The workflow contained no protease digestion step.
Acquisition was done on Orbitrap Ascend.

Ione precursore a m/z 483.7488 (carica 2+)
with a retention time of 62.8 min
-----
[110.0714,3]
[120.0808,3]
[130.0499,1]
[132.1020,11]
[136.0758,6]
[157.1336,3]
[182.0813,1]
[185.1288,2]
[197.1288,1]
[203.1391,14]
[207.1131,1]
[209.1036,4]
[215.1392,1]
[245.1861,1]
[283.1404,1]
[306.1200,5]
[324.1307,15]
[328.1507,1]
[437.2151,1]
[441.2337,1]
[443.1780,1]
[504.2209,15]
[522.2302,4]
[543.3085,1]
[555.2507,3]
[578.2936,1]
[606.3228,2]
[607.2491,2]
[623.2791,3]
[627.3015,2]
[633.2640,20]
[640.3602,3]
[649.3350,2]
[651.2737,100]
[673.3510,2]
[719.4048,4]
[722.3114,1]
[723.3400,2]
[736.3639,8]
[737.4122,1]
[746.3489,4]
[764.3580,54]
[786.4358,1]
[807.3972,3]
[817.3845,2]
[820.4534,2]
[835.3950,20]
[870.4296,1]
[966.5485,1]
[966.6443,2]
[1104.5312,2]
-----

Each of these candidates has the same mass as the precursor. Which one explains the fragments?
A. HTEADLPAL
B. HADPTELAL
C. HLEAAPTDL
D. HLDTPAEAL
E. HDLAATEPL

The peptide is HADPTELAL (B).

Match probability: 99%
Marked peaks: 651.27 [b6], 764.36 [b7], 633.26 [b6-H2O], 835.40 [b8], 504.22 [b5-H2O], 324.13 [b3], 203.14 [y2], 132.10 [y1], 736.36 [a7], 306.12 [b3-H2O], 746.35 [b7-H2O], 522.23 [b5], 209.10 [b2], 110.07 [immonium H], 807.40 [a8], 623.28 [a6], 185.13 [y2-H2O], 817.38 [b8-H2O], 443.18 [int. DPTE], 441.23 [int. PTEL], 328.15 [int. PTE]